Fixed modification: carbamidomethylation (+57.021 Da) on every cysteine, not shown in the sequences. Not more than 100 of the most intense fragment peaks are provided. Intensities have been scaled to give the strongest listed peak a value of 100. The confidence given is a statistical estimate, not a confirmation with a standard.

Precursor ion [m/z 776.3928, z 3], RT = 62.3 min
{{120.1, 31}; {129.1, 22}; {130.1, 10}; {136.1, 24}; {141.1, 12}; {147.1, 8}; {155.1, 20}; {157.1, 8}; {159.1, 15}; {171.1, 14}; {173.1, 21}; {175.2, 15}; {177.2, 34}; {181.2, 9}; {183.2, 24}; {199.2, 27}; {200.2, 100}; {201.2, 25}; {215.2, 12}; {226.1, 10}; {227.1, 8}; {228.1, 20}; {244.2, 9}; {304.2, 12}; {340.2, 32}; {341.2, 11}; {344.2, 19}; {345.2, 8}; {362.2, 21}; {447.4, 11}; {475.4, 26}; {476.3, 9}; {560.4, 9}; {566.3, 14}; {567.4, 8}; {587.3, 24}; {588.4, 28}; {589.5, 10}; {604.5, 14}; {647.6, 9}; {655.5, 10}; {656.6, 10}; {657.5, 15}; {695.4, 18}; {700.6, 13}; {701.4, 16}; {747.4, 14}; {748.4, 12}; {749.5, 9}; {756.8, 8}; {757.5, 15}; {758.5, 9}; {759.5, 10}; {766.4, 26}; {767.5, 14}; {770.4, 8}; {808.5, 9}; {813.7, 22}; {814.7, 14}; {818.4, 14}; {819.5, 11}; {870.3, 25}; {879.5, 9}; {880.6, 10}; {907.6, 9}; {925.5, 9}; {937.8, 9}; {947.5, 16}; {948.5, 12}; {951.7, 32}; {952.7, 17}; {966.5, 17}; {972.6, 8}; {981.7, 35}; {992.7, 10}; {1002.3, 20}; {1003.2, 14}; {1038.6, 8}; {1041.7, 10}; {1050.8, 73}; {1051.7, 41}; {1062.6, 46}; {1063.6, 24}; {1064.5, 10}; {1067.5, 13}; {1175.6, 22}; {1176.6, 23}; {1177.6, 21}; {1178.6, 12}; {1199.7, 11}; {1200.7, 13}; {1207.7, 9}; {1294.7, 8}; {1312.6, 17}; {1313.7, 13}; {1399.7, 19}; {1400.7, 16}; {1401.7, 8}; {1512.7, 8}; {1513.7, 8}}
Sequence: NIPTYIILSHIDEACPEVSR, probability 0.99
Mass error: -2.6 ppm | Share of listed intensity explained: 38% | Bond coverage: 15 of 19 | Source protein: Interferon-induced protein 44-like (A0A913Y6C7) | Species: Exaiptasia diaphana | Precursor neutral mass: 2326.157 Da
Matched peaks:
- imm(Y), 136.1
- y1-18, 157.1
- y1, 175.2
- a2, 200.2
- b2, 228.1
- y2-18, 244.2
- y3-17, 344.2
- y5, 587.3
- y10^2, 588.4
- y12^2, 700.6
- y6, 747.4
- y13^2, 756.8
- y14^2, 813.7
- y7, 818.4
- y15^2, 870.3
- y8, 947.5
- y16^2, 951.7
- y17^2, 1002.3
- y18^2, 1050.8
- y9, 1062.6
- y9 isotope, 1063.6
- y10, 1175.6
- y11, 1312.6
- y11 isotope, 1313.7
- y12, 1399.7
- y12 isotope, 1400.7
- y13, 1512.7
- y13 isotope, 1513.7

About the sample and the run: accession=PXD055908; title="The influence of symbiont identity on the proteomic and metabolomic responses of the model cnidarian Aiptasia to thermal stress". Derived from Exaiptasia diaphana. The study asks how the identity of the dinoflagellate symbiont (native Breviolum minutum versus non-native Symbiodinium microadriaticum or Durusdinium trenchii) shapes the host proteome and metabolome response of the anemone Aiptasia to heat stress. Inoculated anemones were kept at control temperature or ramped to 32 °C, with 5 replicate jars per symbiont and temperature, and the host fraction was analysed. Sample details: material: host tissue fraction (symbionts removed). The digesting enzyme was trypsin. Instrument and fragmentation method: Orbitrap Fusion Lumos, HCD. Expect fragment mass errors of up to 0.5 m/z.